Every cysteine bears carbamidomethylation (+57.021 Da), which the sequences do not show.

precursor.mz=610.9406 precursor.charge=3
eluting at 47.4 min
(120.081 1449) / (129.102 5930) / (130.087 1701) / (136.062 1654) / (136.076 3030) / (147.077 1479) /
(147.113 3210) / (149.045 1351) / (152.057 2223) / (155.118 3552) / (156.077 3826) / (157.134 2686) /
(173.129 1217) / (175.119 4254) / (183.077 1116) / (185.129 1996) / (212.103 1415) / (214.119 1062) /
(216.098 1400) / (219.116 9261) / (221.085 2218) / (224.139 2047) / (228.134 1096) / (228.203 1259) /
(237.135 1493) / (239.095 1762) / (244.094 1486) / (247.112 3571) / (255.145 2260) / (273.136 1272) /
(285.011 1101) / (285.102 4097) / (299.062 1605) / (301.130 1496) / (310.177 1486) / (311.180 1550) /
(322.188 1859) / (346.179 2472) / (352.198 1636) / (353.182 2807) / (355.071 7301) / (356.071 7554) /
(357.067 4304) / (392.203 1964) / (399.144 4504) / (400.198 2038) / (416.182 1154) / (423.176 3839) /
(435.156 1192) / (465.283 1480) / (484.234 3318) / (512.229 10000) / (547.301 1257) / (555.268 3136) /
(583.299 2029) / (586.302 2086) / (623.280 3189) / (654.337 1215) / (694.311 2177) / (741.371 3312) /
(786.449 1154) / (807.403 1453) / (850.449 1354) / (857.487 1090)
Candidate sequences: {"M[Oxidation]VVNEGSDGGQSVYHVH": "99%"}
Mods: oxidation on M1
Elemental formula: C76H115N23O28S
Calculated mass: 1829.8003 Da
Error: -0.2 ppm
Source protein: Adenosine 5'-monophosphoramidase HINT1 (HINT1, P49773)
Neutral mass: 1829.800 Da
Cleavage: one end was not made by the enzyme
Residues whose order the peaks leave open: M1-V2, N4-Q11
Matched peaks:
- Imm-Y, 136.076
- y1, 156.077
- a2, 219.116
- y2-H2O, 237.135
- b2, 247.112
- y2, 255.145
- b3, 346.179
- y3, 392.203
- internal VYH, 400.198
- y4, 555.268
- y5, 654.337
- y6, 741.371

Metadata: Biological source: Homo sapiens. The sample: strain: MOLM-14; material: cells; genotype: NRAS G12C; extract: multiplexed kinase inhibitor bead enrichment. Enzyme used for proteolysis: trypsin. The spectra come from Q Exactive HF, and fragmentation was by HCD.